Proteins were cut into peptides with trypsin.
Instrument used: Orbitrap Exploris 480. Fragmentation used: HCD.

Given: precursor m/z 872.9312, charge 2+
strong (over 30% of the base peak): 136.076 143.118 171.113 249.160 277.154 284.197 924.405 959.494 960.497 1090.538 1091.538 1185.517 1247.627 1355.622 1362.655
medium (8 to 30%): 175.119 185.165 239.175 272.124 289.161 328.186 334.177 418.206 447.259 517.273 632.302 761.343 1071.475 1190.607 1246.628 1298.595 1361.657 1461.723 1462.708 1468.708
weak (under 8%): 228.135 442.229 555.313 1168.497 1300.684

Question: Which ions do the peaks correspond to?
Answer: 175.119 [y1 +R], 289.161 [y3 +GG], 418.206 [y4 +E], 517.273 [y5 +V], 632.302 [y6 +D], 761.343 [y7 +E], 924.405 [y8 +Y], 1071.475 [y9 +F], 1185.517 [y10 +N], 1298.595 [y11 +L], 1355.622 [y12 +G], 1468.708 [y13 +L], 277.154 [b2 +YL], 447.259 [b4 +LG], 1168.497 [y10-NH3], 249.160 [a2], 143.118 [int. LG-CO], 171.113 [int. LG], 228.135 [int. LN], 284.197 [int. LLG], 136.076 [immonium Y]

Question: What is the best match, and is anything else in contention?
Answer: YLLGLNFYEDVEGGR [0.99]

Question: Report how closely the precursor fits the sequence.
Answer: The theoretical m/z is 872.9307, which gives an error of +0.6 ppm.

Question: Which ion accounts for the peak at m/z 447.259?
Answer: The signal at m/z 447.259 is annotated b4: the first 4 residues (YLLG), charge 1+.